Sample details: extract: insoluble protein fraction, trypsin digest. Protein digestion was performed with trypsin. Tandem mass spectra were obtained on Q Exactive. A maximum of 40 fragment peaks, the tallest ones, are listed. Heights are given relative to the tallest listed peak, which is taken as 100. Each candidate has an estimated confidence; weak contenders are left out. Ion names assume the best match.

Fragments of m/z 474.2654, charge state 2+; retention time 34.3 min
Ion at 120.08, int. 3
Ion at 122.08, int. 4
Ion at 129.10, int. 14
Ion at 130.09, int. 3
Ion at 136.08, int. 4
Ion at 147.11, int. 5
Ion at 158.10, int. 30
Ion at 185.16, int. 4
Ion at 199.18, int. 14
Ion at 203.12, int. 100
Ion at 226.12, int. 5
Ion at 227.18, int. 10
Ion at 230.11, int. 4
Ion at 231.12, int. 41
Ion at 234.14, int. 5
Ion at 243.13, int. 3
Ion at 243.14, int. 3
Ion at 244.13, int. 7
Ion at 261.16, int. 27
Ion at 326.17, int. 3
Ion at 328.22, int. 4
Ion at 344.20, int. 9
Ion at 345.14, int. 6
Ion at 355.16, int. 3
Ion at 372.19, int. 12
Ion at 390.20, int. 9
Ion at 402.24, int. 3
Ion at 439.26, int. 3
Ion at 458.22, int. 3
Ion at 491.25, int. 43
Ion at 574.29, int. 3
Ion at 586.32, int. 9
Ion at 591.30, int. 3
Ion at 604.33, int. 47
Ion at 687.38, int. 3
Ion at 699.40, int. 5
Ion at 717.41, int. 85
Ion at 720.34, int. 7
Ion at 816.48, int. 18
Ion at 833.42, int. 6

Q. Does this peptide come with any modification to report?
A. No, there is none to report.

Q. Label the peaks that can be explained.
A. 147.11 y1 +K, 261.16 y2 +N, 390.20 y3 +E, 491.25 y4 +T, 604.33 y5 +L, 717.41 y6 +I, 816.48 y7 +V, 231.12 b2 +MV, 344.20 b3 +I, 687.38 b6 +LTE, 129.10 y1-H2O, 130.09 y1-NH3, 243.14 y2-H2O, 244.13 y2-NH3, 372.19 y3-H2O, 586.32 y5-H2O, 699.40 y6-H2O, 203.12 a2, 199.18 int. IL-CO, 227.18 int. IL, 328.22 int. ILT, 345.14 int. TEN, 458.22 int. LTEN

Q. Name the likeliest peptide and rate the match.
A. MVILTENK
P(correct): 0.99
Alternative assignments: -